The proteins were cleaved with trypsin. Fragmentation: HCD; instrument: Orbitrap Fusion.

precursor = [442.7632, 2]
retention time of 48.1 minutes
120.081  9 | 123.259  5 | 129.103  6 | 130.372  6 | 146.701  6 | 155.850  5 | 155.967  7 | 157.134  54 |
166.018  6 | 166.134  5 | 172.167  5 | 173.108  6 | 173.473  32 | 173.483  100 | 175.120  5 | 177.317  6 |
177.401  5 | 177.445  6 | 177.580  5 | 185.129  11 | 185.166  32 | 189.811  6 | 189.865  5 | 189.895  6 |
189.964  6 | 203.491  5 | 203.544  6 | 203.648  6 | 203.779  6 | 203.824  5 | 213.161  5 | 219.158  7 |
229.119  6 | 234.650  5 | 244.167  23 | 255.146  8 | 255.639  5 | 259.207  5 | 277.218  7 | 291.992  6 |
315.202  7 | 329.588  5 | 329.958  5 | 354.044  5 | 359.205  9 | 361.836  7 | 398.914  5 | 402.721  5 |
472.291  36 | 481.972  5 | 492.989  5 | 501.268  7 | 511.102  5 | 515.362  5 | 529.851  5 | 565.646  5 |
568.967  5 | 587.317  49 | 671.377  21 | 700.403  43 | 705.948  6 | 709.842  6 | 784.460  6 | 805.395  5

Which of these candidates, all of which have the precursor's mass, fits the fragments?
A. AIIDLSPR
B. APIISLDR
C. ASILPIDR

A
Matching the b and y ions to the spectrum gives 6 for A, 1 for B and 1 for C.

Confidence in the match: confident
Annotation: 157.134 a2 | 175.120 y1 | 185.129 b2 | 255.146 y2-17 | 359.205 y3 | 472.291 y4 | 587.317 y5 | 700.403 y6